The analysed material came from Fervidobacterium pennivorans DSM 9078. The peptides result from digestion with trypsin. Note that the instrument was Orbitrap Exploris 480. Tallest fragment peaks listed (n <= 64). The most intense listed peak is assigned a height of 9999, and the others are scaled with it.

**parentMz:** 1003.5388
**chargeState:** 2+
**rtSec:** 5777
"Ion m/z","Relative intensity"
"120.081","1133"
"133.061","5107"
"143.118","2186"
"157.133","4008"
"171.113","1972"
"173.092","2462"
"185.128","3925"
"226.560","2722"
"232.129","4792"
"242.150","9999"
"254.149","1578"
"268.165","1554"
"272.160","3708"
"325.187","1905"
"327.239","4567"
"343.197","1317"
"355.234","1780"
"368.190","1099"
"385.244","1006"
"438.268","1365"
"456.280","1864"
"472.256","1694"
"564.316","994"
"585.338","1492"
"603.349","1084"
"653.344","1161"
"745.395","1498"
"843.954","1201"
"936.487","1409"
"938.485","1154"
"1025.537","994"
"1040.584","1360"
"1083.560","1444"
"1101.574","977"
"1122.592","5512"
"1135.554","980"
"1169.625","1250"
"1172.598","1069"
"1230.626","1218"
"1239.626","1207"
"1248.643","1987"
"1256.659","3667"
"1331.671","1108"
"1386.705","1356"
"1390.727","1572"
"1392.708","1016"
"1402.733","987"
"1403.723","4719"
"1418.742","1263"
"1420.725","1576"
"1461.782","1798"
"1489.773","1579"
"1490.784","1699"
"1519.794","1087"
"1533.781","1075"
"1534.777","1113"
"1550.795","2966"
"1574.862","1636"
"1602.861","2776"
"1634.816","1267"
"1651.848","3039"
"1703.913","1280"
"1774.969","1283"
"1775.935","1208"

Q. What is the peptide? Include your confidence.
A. ALGLTFFSERPGNVLTAVN (confident, 99%)

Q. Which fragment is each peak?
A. 133.061 -> y1, 232.129 -> y2, 1040.584 -> y10, 1169.625 -> y11, 1256.659 -> y12, 1403.723 -> y13, 1550.795 -> y14, 1651.848 -> y15, 185.128 -> b2, 242.150 -> b3, 355.234 -> b4, 456.280 -> b5, 603.349 -> b6, 1122.592 -> b10, 1489.773 -> b14, 745.395 -> b14(2+), 1602.861 -> b15, 1703.913 -> b16, 1239.626 -> y12-17, 1386.705 -> y13-17, 1533.781 -> y14-17, 1634.816 -> y15-17, 438.268 -> b5-18, 585.338 -> b6-18, 157.133 -> a2, 327.239 -> a4, 1461.782 -> a14, 1574.862 -> a15, 143.118 -> int(LG-28), 171.113 -> int(LG), 173.092 -> int(TA), 254.149 -> int(GLT-18), 272.160 -> int(GLT), 368.190 -> int(PGNV), 385.244 -> int(LGLT), 120.081 -> immonium F, 1490.784 -> b14 M+1, 1534.777 -> y14-17 M+1

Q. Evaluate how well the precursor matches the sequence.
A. Taking 1003.5389 as the calculated m/z, the error equals -0.1 ppm.

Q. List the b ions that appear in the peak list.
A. b2, b3, b4, b5, b6, b10, b14, b15 and b16.